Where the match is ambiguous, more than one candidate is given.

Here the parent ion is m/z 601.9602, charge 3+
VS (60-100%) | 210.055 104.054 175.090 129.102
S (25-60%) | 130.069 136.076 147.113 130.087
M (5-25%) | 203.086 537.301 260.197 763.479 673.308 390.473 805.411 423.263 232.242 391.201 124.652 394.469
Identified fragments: 104.054 [imm(M)], 175.090 [a2], 129.102 [y1-H2O], 136.076 [imm(Y)], 147.113 [y1], 130.087 [y1-NH3], 203.086 [b2], 537.301 [y4], 260.197 [y2], 763.479 [y6], 423.263 [y3], 391.201 [internal DKF]
Suggested sequence: MAGDKFDM(ox)EILNYIK
Certainty: strong, 90%
PTMs: oxidation on M8
Elemental formula: C80H126N18O25S2
Error: +0.3 ppm
Matched intensity: 68%
Protein: Cell shape-determining protein Mbl (mbl, P39751)
Position in protein: 177-191
Species: Bacillus subtilis
Measured neutral mass: 1802.859 Da
Order not fixed by the main ion series: M1-A2, G3-E9

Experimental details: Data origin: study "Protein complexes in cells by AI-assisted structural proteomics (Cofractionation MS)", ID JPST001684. The sample was obtained from Bacillus subtilis subsp. subtilis str. 168. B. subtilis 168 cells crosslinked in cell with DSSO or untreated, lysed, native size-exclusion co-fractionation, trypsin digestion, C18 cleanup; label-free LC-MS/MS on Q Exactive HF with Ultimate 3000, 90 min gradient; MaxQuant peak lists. Sample conditions: strain: 168. The digest was prepared with trypsin.